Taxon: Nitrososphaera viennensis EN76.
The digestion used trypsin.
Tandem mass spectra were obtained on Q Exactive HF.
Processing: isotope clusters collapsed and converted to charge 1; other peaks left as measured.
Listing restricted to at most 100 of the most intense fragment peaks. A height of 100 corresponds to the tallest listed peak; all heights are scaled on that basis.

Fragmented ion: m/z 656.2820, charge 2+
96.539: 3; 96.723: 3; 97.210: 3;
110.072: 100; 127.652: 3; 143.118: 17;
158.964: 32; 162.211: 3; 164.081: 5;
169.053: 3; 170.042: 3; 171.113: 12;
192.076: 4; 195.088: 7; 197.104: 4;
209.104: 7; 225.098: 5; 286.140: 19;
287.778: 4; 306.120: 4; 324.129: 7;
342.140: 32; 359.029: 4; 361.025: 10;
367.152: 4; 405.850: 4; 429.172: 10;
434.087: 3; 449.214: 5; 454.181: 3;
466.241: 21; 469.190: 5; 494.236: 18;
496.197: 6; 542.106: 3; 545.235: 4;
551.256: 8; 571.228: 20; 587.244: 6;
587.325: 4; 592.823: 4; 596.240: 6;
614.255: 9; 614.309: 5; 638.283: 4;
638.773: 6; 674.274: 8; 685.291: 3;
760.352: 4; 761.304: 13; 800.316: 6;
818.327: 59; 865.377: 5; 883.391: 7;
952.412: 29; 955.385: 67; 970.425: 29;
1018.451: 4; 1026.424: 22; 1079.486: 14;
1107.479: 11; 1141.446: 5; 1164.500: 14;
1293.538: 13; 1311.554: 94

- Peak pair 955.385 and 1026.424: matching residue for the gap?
  The gap is 71.039, which matches alanine (A), residue mass 71.037.

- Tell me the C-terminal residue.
  E, that is, glutamate.

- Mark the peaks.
  342.140: y3, 429.172: y4, 587.244: y6, 674.274: y7, 761.304: y8, 818.327: y9, 955.385: y10, 1026.424: y11, 1141.446: y12, 571.228: y12++, 171.113: b2, 286.140: b3, 494.236: b5, 551.256: b6, 638.283: b7, 883.391: b10, 970.425: b11, 1107.479: b12, 1164.500: b13, 324.129: y3-H2O, 800.316: y9-H2O, 469.190: y10-H2O++, 865.377: b10-H2O, 952.412: b11-H2O, 545.235: b12-H2O++, 143.118: a2, 466.241: a5, 1079.486: a12, 1311.554: p, 195.088: internal-HG, 197.104: internal-SH-CO, 209.104: internal-AH, 225.098: internal-SH, 110.072: immonium H

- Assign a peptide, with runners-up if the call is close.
  AVDAHGSSSASHGE, probability 99%

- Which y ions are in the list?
  y3, y4, y6, y7, y8, y9, y10, y11 and y12.